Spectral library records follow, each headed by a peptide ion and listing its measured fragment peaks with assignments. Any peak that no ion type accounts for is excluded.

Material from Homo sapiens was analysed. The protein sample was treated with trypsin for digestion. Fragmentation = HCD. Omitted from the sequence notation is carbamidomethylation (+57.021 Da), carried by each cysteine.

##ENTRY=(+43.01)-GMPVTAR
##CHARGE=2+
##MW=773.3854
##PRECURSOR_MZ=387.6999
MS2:
[101.035,186] "b1" | [104.053,9614] "immonium M" | [158.092,212] "y1-NH3" | [175.118,2029] "y1" | [204.080,368] "a2" | [232.074,374] "b2" |
[246.155,185] "y2" | [263.159,385] "y5-H2O++" | [272.165,7954] "y5++" | [298.176,171] "int. PVT" | [329.191,108] "y3-H2O" | [330.176,204] "y3-NH3" |
[337.686,105] "y6++" | [347.203,3805] "y3" | [446.271,2481] "y4" | [525.313,111] "y5-H2O" | [526.294,178] "y5-NH3" | [543.323,10000] "y5"
$$$$
ID confidence: 99%

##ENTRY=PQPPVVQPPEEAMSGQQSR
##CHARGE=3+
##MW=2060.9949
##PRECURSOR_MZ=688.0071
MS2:
[101.072,1791] "immonium Q" | [102.055,963] "immonium E" | [104.053,728] "immonium M" | [175.119,952] "y1" | [195.113,853] "int. PP" | [199.109,265] "int. PE-CO" |
[216.098,273] "int. QS" | [226.119,1270] "b2" | [227.102,826] "int. PE" | [228.134,635] "int. VQ" | [262.152,562] "y2" | [294.182,2244] "int. PPV" |
[324.155,1133] "int. PPE" | [356.146,597] "int. PEE" | [393.251,2522] "int. PPVV" | [453.199,1855] "int. PPEE" | [518.263,341] "y4" | [519.292,2522] "b5" |
[521.309,3394] "int. PPVVQ" | [524.234,1052] "int. PPEEA" | [575.290,2124] "y5" | [610.272,872] "y11++" | [610.773,943] "y11++ 13C" | [618.361,1848] "b6" |
[649.795,260] "y12-H2O++" | [650.292,290] "y12-NH3++" | [658.799,10000] "y12++" | [662.321,3997] "y6" | [729.401,991] "b7-NH3" | [746.420,4246] "b7" |
[793.358,2561] "y7" | [864.401,2018] "y8" | [918.944,660] "y17++" | [993.447,1381] "y9" | [1122.476,668] "y10" | [1219.530,2430] "y11" |
[1316.593,1691] "y12" | [1317.595,1787] "y12 13C"
$$$$
ID confidence: 99%

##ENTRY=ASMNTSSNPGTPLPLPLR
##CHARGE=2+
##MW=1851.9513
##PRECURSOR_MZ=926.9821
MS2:
[175.119,1755] "y1" | [183.149,133] "int. PL-CO" | [198.087,111] "int. NT-H2O" | [211.144,252] "int. PL" | [216.098,932] "int. NT" | [246.090,682] "int. MN" |
[272.106,381] "b3-H2O" | [329.125,124] "int. MNT-H2O" | [333.123,305] "int. SMN" | [347.139,365] "int. MNT" | [356.157,112] "int. SNPG" | [367.245,116] "y3-H2O" |
[368.229,306] "y3-NH3" | [385.256,7729] "y3" | [404.160,397] "b4" | [434.172,136] "int. SMNT" | [466.266,125] "int. PGTPL" | [487.197,975] "b5-H2O" |
[488.185,375] "b5-NH3" | [498.340,258] "y4" | [505.209,858] "b5" | [574.229,735] "b6-H2O" | [592.239,115] "b6" | [595.393,6636] "y5" |
[661.261,542] "b7-H2O" | [662.250,305] "b7-NH3" | [679.271,146] "b7" | [708.477,137] "y6" | [775.306,1101] "b8-H2O" | [776.292,1759] "b8-NH3" |
[793.314,1332] "b8" | [805.529,9487] "y7" | [873.345,143] "b9-NH3" | [906.576,1052] "y8" | [930.363,138] "b10-NH3" | [963.599,848] "y9" |
[1030.428,468] "b11-H2O" | [1031.419,763] "b11-NH3" | [1042.644,638] "y10-H2O" | [1048.427,771] "b11" | [1060.651,10000] "y10" | [1174.695,1305] "y11" |
[1258.576,349] "b13" | [1261.728,1066] "y12" | [1348.759,1014] "y13" | [1449.805,387] "y14"
$$$$
ID confidence: 99%

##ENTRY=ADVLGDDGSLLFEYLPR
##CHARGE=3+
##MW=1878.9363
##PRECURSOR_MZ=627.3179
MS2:
[120.081,4885] "immonium F" | [136.075,1066] "immonium Y" | [158.092,286] "y1-NH3" | [159.076,306] "a2" | [173.056,204] "int. GD" | [175.119,1505] "y1" |
[185.165,293] "int. VL-CO" | [187.071,897] "b2" | [187.107,160] "int. DV-CO" | [199.180,219] "int. LL-CO" | [213.159,190] "int. VL" | [215.102,146] "int. DV" |
[227.175,146] "int. LL" | [233.164,751] "int. LF-CO" | [242.077,260] "int. DGS-H2O" | [249.123,1575] "int. FE-CO" | [249.159,237] "int. YL-CO" | [254.161,233] "y2-H2O" |
[255.145,1976] "y2-NH3" | [258.145,726] "a3" | [260.088,337] "int. DGS" | [261.159,345] "int. LF" | [268.128,128] "b3-H2O" | [272.171,5103] "y2" |
[277.118,1642] "int. FE" | [277.152,126] "int. YL" | [286.139,3599] "b3" | [288.082,195] "int. GDD" | [328.186,121] "int. DVL" | [368.227,175] "y3-NH3" |
[371.228,480] "a4" | [373.171,224] "int. DGSL" | [385.255,2450] "y3" | [390.200,135] "int. LFE" | [399.223,439] "b4" | [401.166,330] "int. LGDD" |
[412.718,191] "y6++" | [440.181,485] "int. FEY" | [548.318,10000] "y4" | [553.266,157] "b6-H2O" | [571.268,201] "b6" | [659.351,732] "y5-H2O" |
[677.360,6016] "y5" | [812.343,469] "b9-H2O" | [824.428,5864] "y6" | [830.348,357] "b9" | [925.423,479] "b10-H2O" | [937.512,1686] "y7" |
[943.435,380] "b10" | [1050.595,496] "y8" | [1056.520,212] "b11" | [1137.634,145] "y9" | [1194.652,149] "y10"
$$$$
ID confidence: 99%

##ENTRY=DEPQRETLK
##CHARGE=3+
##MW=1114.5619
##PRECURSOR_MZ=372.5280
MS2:
[102.055,1575] "immonium E" | [129.103,2147] "y1-H2O" | [130.087,2144] "y1-NH3" | [147.113,2861] "y1" | [187.144,159] "int. TL-CO" | [197.129,179] "int. TL-H2O" |
[215.139,125] "int. TL" | [217.082,6592] "a2" | [226.119,231] "int. PQ" | [245.077,1371] "b2" | [260.197,486] "y2" | [291.172,1117] "y7+++" |
[323.698,306] "y5++" | [361.244,269] "y3" | [378.722,180] "y6-H2O++" | [379.214,452] "y6-NH3++" | [382.220,230] "int. PQR" | [387.727,820] "y6++" |
[427.248,698] "y7-H2O++" | [427.743,605] "y7-NH3++" | [436.254,10000] "y7++" | [491.770,410] "y8-H2O++" | [511.262,335] "int. EPQR" | [612.311,1112] "int. PQRET" |
[725.395,1722] "int. PQRETL" | [756.438,211] "y6-H2O" | [757.425,233] "y6-NH3" | [774.448,782] "y6"
$$$$
ID confidence: 99%

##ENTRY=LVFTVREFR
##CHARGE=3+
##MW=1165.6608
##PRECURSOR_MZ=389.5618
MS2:
[112.087,249] "immonium R-NH3" | [120.081,5884] "immonium F" | [157.109,154] "y1-H2O" | [158.092,462] "y1-NH3" | [175.119,2023] "y1" | [185.165,5942] "a2" |
[213.160,916] "b2" | [219.149,1080] "int. VF-CO" | [221.129,1318] "int. FT-CO" | [231.113,540] "int. FT-H2O" | [247.144,425] "int. VF" | [249.124,892] "int. FT" |
[304.169,234] "y4++" | [305.161,484] "y2-NH3" | [322.187,4563] "y2" | [345.190,223] "y5-NH3++" | [353.704,450] "y5++" | [395.713,239] "y6-NH3++" |
[404.227,1290] "y6++" | [433.217,291] "y3-H2O" | [451.229,897] "y3" | [468.756,1168] "y7-H2O++" | [469.252,753] "y7-NH3++" | [477.761,10000] "y7++" |
[504.292,696] "int. FTVR" | [518.292,276] "y8-H2O++" | [527.295,4058] "y8++" | [590.305,1588] "y4-NH3" | [689.372,2207] "y5-NH3" | [790.421,3481] "y6-NH3" |
[807.440,178] "y6" | [937.490,778] "y7-NH3"
$$$$
ID confidence: 99%